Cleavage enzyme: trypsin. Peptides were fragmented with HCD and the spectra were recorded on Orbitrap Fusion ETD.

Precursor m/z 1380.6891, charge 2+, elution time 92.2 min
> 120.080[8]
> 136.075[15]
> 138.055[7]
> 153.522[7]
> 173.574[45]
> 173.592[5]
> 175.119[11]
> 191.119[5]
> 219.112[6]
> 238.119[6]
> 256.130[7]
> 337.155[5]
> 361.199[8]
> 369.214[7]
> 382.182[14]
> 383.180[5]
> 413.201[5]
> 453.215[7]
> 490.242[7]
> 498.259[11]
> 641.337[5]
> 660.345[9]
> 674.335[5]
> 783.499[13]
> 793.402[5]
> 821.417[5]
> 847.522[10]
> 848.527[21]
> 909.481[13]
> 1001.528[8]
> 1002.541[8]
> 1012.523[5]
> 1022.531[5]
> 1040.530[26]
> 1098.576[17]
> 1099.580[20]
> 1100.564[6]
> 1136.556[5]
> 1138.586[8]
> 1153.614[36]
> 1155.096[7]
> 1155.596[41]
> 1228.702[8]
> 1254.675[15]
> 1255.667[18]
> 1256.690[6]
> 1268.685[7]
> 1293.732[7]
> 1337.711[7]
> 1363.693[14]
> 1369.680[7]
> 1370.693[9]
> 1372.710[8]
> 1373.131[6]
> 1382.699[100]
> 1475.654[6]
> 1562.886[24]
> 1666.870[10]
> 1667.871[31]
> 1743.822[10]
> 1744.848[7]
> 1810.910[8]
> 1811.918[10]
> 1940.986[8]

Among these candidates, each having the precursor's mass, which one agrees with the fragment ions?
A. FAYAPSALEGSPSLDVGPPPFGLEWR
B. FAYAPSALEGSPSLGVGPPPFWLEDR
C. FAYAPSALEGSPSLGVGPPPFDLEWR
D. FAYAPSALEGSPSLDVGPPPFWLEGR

FAYAPSALEGSPSLDVGPPPFGLEWR, choice A.

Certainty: 99%
Labelled peaks: 175.119 [y1], 361.199 [y2], 490.242 [y3], 660.345 [y5], 1001.528 [y8], 1098.576 [y9], 1155.596 [y10], 1254.675 [y11], 1369.680 [y12], 1666.870 [y15], 1810.910 [y17], 219.112 [b2], 382.182 [b3], 453.215 [b4], 821.417 [b8], 1138.586 [y10-NH3], 191.119 [a2], 238.119 [internal APS-H2O], 256.130 [internal APS], 369.214 [internal PSAL], 413.201 [internal PSLD], 498.259 [internal PSALE], 120.080 [immonium F], 136.075 [immonium Y], 1099.580 [y9 M+1], 1370.693 [y12 M+1], 1811.918 [y17 M+1]